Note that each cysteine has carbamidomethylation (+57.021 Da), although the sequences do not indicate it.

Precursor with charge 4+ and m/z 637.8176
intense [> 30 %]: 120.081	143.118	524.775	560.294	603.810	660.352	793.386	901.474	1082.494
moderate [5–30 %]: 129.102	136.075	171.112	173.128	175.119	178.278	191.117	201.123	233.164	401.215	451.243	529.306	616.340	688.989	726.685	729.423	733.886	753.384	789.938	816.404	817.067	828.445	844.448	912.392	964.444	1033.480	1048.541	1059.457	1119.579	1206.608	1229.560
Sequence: VASILHDDCAFLSAFGDLSKPER - 99%
Formula: C112H174N30O36S
Monoisotopic mass: 2547.2428 Da
Precursor error: -0.6 ppm
Observed mass: 2547.241 Da
Order not shown by the fragments: S3-I4, D7-A10, P21-E22
Annotation: immonium F (120.081); a(2) (143.118); b(2) (171.112); internal-SI-28 (173.128); y(1) (175.119); internal-SI (201.123); y(3) (401.215); y(8)(2+) (451.243); y(9)(2+) (524.775); y(4) (529.306); y(10)(2+) (560.294); y(11)(2+) (603.810); y(5) (616.340); y(12)(2+) (660.352); y(18)(3+) (688.989); y(19)(3+) (726.685); y(6) (729.423); y(13)(2+) (733.886); y(21)(3+) (793.386); y(22)(3+) (817.067); y(7) (844.448); y(8) (901.474); y(17)(2+) (964.444); y(9) (1048.541); b(10) (1082.494); y(10) (1119.579); y(11) (1206.608); b(11) (1229.560)

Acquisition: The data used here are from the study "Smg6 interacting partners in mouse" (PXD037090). Organism(s): Mus musculus. Conditions of this sample: material: chromatoid body from testis; genotype: control (Smg6 floxed, Ngn3-Cre negative); extract: DDX4 immunoprecipitation (chromatoid body isolation). Peptides were generated by digestion with trypsin. Acquisition details: instrument LTQ Orbitrap Elite, fragmentation HCD.